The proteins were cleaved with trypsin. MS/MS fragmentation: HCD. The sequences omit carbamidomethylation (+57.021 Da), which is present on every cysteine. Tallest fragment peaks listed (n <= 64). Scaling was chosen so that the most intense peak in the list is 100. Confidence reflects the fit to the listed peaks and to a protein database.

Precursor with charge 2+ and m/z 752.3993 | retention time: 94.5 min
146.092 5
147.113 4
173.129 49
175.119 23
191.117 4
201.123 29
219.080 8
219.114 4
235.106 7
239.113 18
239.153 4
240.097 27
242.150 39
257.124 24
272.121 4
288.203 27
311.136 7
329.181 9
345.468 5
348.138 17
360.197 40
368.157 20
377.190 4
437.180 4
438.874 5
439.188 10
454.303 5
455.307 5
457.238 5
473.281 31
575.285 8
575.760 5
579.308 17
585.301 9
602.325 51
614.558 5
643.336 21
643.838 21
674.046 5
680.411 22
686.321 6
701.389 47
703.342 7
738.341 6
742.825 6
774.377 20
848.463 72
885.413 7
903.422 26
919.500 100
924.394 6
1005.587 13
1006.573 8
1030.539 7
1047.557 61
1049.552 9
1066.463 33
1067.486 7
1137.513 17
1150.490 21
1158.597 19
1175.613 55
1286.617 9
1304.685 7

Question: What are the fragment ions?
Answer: 175.119 (y(1)), 360.197 (y(3)), 473.281 (y(4)), 602.325 (y(5)), 701.389 (y(6)), 848.463 (y(7)), 919.500 (y(8)), 1047.557 (y(9)), 1175.613 (y(10)), 201.123 (b(2)), 329.181 (b(3)), 457.238 (b(4)), 585.301 (b(5)), 1030.539 (y(9)-NH3), 1158.597 (y(10)-NH3), 579.308 (y(10)-H2O++), 643.336 (y(11)-H2O++), 173.129 (a(2)), 191.117 (int AF-CO), 219.114 (int AF), 242.150 (int LQ), 257.124 (int QQ), 643.838 (y(11)-H2O++ isotope)

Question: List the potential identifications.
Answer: SLQQQAFVEIGQR
ID confidence: almost certain

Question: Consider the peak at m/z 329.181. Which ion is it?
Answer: The ion observed at m/z 329.181 is b(3). It represents the first 3 residues (SLQ), charge 1+.

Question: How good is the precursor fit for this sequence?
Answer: The theoretical m/z is 752.3993, which gives an error of -0.1 ppm.